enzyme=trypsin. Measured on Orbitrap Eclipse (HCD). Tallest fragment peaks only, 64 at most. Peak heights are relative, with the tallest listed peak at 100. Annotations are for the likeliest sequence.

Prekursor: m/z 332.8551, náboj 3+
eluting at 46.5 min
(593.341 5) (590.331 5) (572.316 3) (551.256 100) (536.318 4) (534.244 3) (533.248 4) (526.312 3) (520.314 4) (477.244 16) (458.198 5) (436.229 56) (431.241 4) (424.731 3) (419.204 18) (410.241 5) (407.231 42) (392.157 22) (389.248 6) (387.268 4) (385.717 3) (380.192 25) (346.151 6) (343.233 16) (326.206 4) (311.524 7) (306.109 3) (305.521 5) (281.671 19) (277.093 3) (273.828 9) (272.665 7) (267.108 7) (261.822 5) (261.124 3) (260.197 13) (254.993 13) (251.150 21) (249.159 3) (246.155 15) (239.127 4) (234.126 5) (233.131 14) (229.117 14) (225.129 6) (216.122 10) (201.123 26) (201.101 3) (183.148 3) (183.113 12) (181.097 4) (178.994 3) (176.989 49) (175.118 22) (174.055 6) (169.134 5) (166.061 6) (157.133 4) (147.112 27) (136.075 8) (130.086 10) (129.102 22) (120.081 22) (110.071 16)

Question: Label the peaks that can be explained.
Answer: 147.112 -> y1 +K | 260.197 -> y2 +L | 407.231 -> y3 +M[Oxidation] | 520.314 -> y4 +I | 251.150 -> b2 +IH | 380.192 -> b3 +E | 477.244 -> b4 +P | 239.127 -> b4(2+) | 590.331 -> b5 +I | 129.102 -> y1-18 | 130.086 -> y1-17 | 343.233 -> y3-64 | 572.316 -> b5-18 | 311.524 -> prec-64(3+) | 110.071 -> Imm-H

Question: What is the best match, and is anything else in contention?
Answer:
* IHEPIM[Oxidation]LK (0.99)

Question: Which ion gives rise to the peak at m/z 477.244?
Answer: m/z 477.244 is identified as b4, representing the first 4 residues (IHEP), charge 1+.

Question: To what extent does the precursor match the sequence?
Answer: The deviation from the calculated m/z of 332.8564 is -3.9 ppm.

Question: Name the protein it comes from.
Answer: Eukaryotic translation initiation factor 3 subunit A (EIF3A, A0A061IEX0), residues 71 to 78.

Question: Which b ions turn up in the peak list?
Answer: b2, b3, b4 and b5.